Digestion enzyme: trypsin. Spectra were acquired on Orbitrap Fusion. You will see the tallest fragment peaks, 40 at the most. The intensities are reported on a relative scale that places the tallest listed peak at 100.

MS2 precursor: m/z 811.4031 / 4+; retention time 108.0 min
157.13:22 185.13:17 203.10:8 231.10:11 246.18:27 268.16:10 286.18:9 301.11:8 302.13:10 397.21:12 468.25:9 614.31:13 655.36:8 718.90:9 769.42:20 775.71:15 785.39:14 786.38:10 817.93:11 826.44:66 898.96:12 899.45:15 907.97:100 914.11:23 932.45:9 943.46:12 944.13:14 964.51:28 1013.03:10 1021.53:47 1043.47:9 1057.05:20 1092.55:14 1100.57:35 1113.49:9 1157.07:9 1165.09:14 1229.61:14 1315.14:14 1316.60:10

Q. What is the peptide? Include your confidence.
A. ALTEAQGDQESANLYNTQIEIRHELGDVK
Estimated confidence: secure, 99%

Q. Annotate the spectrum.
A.
907.97: y15++
826.44: y14++
1021.53: y17++
1100.57: y19++
964.51: y16++
246.18: y2+
157.13: a2+
769.42: y13++
1057.05: y18++
185.13: b2+
899.45: y15-NH3++
1315.14: y23++
1165.09: y20++
614.31: b6+
943.46: y25+++
898.96: y15-H2O++
397.21: b4-H2O+
817.93: y14-NH3++
231.10: internal-TE
1013.03: y17-NH3++
268.16: b3-H2O+
302.13: internal-TEA
286.18: b3+
468.25: b5-H2O+
718.90: y12++
1043.47: b10+
203.10: internal-TE-CO
301.11: internal-QGD